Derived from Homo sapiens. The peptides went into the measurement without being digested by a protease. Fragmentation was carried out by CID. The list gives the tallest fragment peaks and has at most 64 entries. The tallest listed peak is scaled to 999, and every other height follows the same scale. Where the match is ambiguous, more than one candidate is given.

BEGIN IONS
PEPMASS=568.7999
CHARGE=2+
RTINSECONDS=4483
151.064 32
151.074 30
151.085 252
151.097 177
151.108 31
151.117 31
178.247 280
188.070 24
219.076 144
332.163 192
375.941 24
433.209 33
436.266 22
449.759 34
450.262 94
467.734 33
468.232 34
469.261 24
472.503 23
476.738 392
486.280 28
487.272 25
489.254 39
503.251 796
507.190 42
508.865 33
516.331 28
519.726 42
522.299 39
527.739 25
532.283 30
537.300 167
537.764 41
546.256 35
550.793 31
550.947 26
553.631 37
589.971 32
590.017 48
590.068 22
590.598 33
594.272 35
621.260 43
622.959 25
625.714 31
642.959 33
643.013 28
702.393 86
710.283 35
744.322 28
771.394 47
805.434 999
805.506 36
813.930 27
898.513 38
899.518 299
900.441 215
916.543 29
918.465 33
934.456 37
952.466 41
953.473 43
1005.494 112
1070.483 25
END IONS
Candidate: ALM[Oxidation]PWRYAL
Posterior probability: 0.99
Mods: oxidation on M3
Chemical formula: C54H81N13O12S
Theoretical neutral mass: 1135.5848 Da
Precursor mass error: +0.4 ppm
Bond coverage: 6 of 8
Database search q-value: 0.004
Observed mass: 1135.585 Da
Order not fixed by the main ion series: A1-L2, P4-W5
Identified fragments: 805.434 (y6); 503.251 (b8^2); 476.738 (y7^2); 332.163 (b3); 1005.494 (b8); 771.394 (b6); 953.473 (y7+i); 952.466 (y7); 522.299 (y4); 934.456 (b7); 468.232 (b7^2+i); 467.734 (b7^2)